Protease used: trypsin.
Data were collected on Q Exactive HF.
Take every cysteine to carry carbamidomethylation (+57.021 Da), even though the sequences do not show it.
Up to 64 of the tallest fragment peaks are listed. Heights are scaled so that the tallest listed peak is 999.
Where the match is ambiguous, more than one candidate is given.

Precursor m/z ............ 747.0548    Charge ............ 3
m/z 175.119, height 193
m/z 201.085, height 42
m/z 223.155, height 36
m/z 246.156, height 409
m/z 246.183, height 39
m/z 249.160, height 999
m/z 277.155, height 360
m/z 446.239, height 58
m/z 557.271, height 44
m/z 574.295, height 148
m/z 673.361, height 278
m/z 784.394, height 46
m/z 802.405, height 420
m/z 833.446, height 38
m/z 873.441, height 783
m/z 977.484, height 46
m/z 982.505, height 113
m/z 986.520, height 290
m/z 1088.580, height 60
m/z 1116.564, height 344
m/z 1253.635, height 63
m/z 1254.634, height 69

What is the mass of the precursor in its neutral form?
It is 2238.143 Da, since (m/z − 1.00728) × 3 gives that value.

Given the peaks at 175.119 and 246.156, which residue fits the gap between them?
The gap equals 71.037 and corresponds to alanine (A), which has a residue mass of 71.037.

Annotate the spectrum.
175.12: y1, 246.16: y2, 446.24: y4, 574.30: y5, 673.36: y6, 802.41: y7, 873.44: y8, 986.52: y9, 277.16: b2, 833.45: b7, 1116.56: b10, 1253.64: b11, 557.27: y5-NH3, 784.39: y7-H2O, 249.16: a2, 1088.58: a10, 201.09: internal-AE, 1254.63: b11 13C

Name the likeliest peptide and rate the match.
{"LYAESLRGPEHLAEVQAEAR": "99%"}

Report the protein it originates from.
Phosphoglucomutase (Alpha-D-glucose-1,6-bisphosphate-dependent) (pgm, A0ACD4B4C6, Microbacterium maritypicum), residues 519 to 538 (shared; other genes: 1).

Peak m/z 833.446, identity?
The ion observed at m/z 833.446 is b7. It represents the first 7 residues (LYAESLR), charge 1+.

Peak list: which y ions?
y1, y2, y4, y5, y6, y7, y8 and y9.